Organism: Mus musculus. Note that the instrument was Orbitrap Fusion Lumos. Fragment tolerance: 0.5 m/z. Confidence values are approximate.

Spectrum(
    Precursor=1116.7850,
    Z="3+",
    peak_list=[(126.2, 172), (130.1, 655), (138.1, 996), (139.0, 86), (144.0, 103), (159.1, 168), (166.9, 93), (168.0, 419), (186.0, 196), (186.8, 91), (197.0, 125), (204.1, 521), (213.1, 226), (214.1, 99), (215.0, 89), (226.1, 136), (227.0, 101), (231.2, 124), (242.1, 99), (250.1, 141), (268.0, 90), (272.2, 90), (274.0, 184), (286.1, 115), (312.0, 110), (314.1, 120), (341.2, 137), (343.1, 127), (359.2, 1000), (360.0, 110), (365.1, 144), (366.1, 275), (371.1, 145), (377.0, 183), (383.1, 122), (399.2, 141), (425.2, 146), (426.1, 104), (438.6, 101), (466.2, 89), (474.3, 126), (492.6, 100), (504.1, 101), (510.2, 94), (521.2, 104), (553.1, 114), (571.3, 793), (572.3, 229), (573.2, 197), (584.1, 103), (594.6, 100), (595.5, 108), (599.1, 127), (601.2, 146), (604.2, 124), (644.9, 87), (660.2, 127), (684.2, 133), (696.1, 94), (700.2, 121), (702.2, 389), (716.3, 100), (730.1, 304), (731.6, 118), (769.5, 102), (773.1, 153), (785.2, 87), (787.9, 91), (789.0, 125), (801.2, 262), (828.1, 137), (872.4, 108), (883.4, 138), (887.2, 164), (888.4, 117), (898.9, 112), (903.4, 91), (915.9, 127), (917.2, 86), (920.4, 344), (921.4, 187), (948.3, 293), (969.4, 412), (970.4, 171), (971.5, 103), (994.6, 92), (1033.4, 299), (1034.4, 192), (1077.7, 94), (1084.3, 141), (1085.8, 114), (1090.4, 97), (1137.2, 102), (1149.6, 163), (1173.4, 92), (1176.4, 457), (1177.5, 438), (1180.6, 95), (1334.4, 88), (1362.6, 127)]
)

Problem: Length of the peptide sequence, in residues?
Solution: Its length is 29 residues.

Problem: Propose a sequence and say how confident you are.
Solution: ARDEEEAFLDWS[+79.9663]DEDDGGFDPSTLPDPDK
Estimated probability: 99%

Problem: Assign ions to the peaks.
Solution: 359.2 [y3+] | 571.3 [y5+] | 130.1 [y1-NH3+] | 1176.4 [b10+] | 969.4 [y9+] | 702.2 [a6+] | 730.1 [b6+] | 948.3 [b8+] | 801.2 [b7+] | 572.3 [y5+ 13C] | 970.4 [y9+ 13C] | 159.1 [Imm-W] | 887.2 [b14++] | 601.2 [b5+] | 684.2 [y6+] | 1362.6 [b11+] | 343.1 [b3+] | 474.3 [y4+] | 553.1 [y5-H2O+] | 360.0 [y3+ 13C] | 872.4 [y8+] | 716.3 [b12-H3PO4++] | 644.9 [y12++] | 785.2 [y7+]

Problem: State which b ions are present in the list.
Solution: b3, b5, b6, b7, b8, b10, b11 and b14.